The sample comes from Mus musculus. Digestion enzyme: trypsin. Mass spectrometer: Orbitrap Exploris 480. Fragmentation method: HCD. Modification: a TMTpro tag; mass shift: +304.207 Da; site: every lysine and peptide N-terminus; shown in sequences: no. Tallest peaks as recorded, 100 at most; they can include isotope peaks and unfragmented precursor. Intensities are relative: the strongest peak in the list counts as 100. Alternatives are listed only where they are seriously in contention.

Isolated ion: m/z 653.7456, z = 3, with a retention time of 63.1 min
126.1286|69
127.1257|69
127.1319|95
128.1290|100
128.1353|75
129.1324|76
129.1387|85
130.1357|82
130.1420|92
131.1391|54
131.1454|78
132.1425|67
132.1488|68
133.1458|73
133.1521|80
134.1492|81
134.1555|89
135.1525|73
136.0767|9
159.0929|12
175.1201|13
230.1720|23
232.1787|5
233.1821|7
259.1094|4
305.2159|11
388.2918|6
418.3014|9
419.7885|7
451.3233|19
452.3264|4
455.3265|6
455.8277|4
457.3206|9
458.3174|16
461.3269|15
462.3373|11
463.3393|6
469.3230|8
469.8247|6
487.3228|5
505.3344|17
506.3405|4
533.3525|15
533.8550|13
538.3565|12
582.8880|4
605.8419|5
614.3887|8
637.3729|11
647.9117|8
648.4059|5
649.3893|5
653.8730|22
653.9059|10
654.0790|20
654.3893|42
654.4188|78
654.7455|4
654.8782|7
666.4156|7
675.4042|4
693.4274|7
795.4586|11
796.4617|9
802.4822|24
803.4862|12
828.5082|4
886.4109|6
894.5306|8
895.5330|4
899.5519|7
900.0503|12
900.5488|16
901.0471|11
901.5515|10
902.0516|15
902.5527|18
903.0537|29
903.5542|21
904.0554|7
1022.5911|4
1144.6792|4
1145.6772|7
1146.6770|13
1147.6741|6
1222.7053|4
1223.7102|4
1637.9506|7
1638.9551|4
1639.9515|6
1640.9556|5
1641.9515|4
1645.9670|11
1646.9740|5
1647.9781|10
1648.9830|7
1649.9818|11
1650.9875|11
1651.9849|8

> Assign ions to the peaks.
y1 +K at 451.3233 | y2 +S at 538.3565 | y3 +Q at 666.4156 | y4 +E at 795.4586 | y5 +V at 894.5306 | y6 +Q at 1022.5911 | y8 +TV at 1222.7053 | b2^2+ +KT at 419.7885 | b3^2+ +V at 469.3230 | b4^2+ +Q at 533.3525 | b5^2+ +V at 582.8880 | y3-18 at 648.4059 | y3-17 at 649.3893 | tag ion at 305.2159 | reporter at 126.1286 | reporter at 127.1257 | reporter at 127.1319 | reporter at 128.1290 | reporter at 128.1353 | reporter at 129.1324 | reporter at 129.1387 | reporter at 130.1357 | reporter at 130.1420 | reporter at 131.1391 | reporter at 131.1454 | reporter at 132.1425 | reporter at 132.1488 | reporter at 133.1458 | reporter at 133.1521 | reporter at 134.1492 | reporter at 134.1555 | reporter at 135.1525 | y1 isotope at 452.3264 | b3^2+ isotope at 469.8247 | b4^2+ isotope at 533.8550 | y4 isotope at 796.4617 | y5 isotope at 895.5330 | y8 isotope at 1223.7102

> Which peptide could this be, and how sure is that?
KTVQVEQSK
Probability: 0.99

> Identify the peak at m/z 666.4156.
Assignment for m/z 666.4156: y3, i.e. the last 3 residues (QSK), charge 1+.

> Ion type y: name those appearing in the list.
y1, y2, y3, y4, y5, y6 and y8.